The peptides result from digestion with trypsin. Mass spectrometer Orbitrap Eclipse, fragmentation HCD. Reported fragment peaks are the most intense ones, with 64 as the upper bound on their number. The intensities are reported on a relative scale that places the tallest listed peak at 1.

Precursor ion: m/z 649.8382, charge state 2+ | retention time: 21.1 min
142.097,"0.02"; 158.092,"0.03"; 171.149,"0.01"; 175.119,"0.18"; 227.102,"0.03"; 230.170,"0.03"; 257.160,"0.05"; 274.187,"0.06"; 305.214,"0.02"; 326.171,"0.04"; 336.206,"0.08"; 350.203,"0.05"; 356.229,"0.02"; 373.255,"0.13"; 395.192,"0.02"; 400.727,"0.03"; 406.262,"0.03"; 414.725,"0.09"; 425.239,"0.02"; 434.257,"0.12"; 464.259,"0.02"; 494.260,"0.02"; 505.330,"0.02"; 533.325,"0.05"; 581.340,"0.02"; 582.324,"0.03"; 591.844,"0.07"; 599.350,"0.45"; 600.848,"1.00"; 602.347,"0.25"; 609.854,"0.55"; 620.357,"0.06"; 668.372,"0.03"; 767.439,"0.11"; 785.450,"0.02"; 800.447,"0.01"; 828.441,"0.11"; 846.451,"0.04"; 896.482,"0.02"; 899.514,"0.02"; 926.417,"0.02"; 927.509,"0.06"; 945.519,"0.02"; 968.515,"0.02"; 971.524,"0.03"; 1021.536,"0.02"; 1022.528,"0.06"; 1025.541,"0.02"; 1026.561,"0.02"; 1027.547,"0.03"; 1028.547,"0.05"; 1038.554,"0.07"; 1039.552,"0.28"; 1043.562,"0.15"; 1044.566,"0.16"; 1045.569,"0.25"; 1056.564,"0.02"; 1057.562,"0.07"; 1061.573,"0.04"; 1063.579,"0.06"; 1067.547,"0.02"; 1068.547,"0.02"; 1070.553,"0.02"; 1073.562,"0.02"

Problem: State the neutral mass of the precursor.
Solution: 1297.662 Da, obtained as 2 × (m/z − 1.00728).

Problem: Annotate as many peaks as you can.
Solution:
175.119 → y1 +R
274.187 → y2 +V
373.255 → y3 +V
599.350 → y5 +PE
434.257 → b1 +[TMTpro]-E
533.325 → b2 +V
926.417 → b5 +S[Phospho]PE
158.092 → y1-NH3
257.160 → y2-NH3
356.229 → y3-NH3
581.340 → y5-H2O
582.324 → y5-NH3
668.372 → y6-H3PO4
767.439 → y7-H3PO4
602.347 → b3-H3PO4
828.441 → b5-H3PO4
927.509 → b6-H3PO4
406.262 → a1
505.330 → a2
600.848 → precursor-H3PO4^2
227.102 → int PE
326.171 → int PEV
425.239 → int PEVV
305.214 → tag ion

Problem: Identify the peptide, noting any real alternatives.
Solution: {"[TMTpro]-EVS[Phospho]PEVVR": "99%"}